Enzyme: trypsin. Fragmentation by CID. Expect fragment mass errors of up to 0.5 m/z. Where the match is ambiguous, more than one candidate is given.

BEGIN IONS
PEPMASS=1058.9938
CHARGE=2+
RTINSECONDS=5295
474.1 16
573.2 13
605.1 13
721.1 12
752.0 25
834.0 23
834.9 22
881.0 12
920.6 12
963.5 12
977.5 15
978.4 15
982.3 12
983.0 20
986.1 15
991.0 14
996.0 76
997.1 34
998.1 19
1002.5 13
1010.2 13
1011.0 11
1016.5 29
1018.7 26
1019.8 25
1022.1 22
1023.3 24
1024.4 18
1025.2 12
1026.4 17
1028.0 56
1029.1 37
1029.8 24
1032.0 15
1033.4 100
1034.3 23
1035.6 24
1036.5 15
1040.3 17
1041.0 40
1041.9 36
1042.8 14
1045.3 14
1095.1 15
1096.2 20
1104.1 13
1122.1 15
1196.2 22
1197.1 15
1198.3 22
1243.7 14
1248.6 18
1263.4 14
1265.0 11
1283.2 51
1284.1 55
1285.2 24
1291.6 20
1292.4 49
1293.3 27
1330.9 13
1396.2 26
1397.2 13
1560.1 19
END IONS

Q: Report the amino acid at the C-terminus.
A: Arginine, written R.

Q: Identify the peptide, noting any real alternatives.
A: {"LEGEEYLSTVDEFMEAVR": "99%"}

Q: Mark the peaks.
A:
474.1: y4
605.1: y5
752.0: y6
881.0: y7
996.0: y8
1095.1: y9
1196.2: y10
1283.2: y11
1396.2: y12
721.1: b6
834.0: b7
1022.1: b9
997.1: y8 iso1
1197.1: y10 iso1
1397.2: y12 iso1